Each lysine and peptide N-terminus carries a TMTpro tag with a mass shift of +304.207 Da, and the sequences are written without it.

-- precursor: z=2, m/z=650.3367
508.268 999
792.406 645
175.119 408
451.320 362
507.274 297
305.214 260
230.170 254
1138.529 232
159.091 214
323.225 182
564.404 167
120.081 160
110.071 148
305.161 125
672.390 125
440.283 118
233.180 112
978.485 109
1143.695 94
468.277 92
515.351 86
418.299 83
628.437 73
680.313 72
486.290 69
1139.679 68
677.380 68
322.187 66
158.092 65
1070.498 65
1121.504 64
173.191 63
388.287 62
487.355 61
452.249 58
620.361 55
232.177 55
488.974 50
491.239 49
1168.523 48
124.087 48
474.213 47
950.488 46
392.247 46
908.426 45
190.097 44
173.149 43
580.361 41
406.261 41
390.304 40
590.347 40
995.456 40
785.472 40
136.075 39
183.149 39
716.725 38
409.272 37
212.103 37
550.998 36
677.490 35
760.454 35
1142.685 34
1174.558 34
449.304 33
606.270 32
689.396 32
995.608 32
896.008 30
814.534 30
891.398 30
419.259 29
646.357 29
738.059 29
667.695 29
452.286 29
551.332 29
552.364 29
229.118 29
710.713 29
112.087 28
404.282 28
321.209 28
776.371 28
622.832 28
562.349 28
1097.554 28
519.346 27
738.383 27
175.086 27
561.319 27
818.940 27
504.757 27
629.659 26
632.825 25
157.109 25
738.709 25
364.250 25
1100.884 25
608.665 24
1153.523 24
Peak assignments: y1 (175.12), y2 (322.19), y3 (508.27), y5 (680.31), y7 (908.43), b1 (392.25), b2 (507.27), b3 (620.36), b4 (677.38), b5 (792.41), b6 (978.49), y1-H2O (157.11), y1-NH3 (158.09), y2-NH3 (305.16), y3-NH3 (491.24), y4-NH3 (606.27), y6-NH3 (776.37), y7-NH3 (891.40), a1 (364.25), a6 (950.49), DI internal (229.12), imm(R-NH3) (112.09), imm(F) (120.08), imm(W) (159.09), cleaved tag (305.21)
Best candidate: SDIGDWFR
Match probability: 99%
Modified residues: only the fixed ones; Bond coverage: 7 of 7; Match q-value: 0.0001; Source protein: Derlin-1 (Derl1, Q99J56); Protein positions: 2-9; Protein's organism: Mus musculus

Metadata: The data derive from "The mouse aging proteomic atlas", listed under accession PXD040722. Organism: Mus musculus. Conditions of this sample: strain: C57BL/6J; genotype: wild type; mixed in run: ages 6, 15, 24 and 30 months. The digesting enzyme was trypsin. MS/MS acquired on Orbitrap Fusion Lumos.